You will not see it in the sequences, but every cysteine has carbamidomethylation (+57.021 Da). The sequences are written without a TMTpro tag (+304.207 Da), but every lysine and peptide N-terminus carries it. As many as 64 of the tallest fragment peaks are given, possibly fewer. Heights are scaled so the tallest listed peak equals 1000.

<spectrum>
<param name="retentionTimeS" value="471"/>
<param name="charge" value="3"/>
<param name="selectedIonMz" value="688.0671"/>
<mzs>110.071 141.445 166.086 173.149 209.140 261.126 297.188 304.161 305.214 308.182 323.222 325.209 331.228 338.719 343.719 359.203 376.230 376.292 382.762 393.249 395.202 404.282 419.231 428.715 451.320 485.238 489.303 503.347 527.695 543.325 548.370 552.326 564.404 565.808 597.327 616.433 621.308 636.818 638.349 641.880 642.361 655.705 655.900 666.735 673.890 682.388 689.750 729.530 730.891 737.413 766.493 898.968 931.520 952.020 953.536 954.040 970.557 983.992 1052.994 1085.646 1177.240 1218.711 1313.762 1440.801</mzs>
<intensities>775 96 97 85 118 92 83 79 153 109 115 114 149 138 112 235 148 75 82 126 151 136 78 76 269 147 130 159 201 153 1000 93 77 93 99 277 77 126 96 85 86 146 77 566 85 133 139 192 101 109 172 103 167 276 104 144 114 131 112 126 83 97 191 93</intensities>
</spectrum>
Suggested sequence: VVLLM[+15.9949]TDGIDHPK
Assignment confidence: 99%
Chemical formula: C80[13C]14H158N18[15N]4O26S
Mass error: +0.3 ppm
Explained intensity: 42%
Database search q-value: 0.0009
Taxon: Homo sapiens
Neutral mass: 2061.179 Da
Order not fixed by the main ion series: M5-D7, G8-H11
Peak labels: [(110.07, "imm H"), (305.21, "whole tag"), (376.29, "a1"), (404.28, "b1"), (451.32, "y1"), (503.35, "b2"), (548.37, "y2"), (616.43, "b3"), (666.74, "precursor-CH4SO^3"), (682.39, "precursor-NH3^3"), (729.53, "b4"), (953.54, "y6-NH3"), (970.56, "y6"), (1085.65, "b8-CH4SO"), (1313.76, "b10-CH4SO")]

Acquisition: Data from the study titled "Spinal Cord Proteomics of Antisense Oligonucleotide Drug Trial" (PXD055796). The sample comes from Homo sapiens. Digestion of the proteins employed trypsin. These are HCD spectra acquired on Orbitrap Astral.